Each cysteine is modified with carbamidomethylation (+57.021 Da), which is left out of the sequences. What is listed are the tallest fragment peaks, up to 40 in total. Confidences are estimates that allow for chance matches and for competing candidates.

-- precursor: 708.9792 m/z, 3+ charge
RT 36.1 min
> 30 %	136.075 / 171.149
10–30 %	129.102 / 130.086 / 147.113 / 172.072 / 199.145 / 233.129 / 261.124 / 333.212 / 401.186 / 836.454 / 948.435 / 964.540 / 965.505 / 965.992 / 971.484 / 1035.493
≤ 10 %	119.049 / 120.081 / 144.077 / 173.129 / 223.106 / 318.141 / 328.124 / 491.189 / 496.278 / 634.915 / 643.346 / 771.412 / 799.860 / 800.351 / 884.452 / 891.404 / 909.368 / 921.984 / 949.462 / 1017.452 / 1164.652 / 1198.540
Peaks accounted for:
  147.113 y(1) +K
  333.212 y(3) +SV
  496.278 y(4) +Y
  643.346 y(5) +F
  948.435 y(8) +GTM[+15.9949]
  1035.493 y(9) +S
  1198.540 y(10) +Y
  172.072 b(2) +NG
  129.102 y(1)-H2O
  130.086 y(1)-NH3
  884.452 y(8)-CH4SO
  971.484 y(9)-CH4SO
  1017.452 y(9)-H2O
  799.860 y(14)-H2O++
  800.351 y(14)-NH3++
  328.124 b(4)-H2O
  491.189 b(5)-H2O
  909.368 b(9)-H2O
  144.077 a(2)
  233.129 internal-YP-CO
  261.124 internal-YP
  120.081 immonium F
  136.075 immonium Y
Interpretation: NGSSYPYGTYSGTM[+15.9949]FYSVK, highly likely, 90%
Calculated monoisotopic mass: 2123.9146 Da
Error: +0.5 ppm
Explained intensity: 62%
Precursor neutral mass: 2123.916 Da
Stretches of unproven order: N1-G2, S3-T9, G12-M14, S17-V18

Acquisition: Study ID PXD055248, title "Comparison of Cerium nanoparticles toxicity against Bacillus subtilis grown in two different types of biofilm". The sample under study is from Bacillus subtilis. Experimental condition: strain: NCIB3610. Proteins were digested with trypsin. The mass spectrometer was Q Exactive.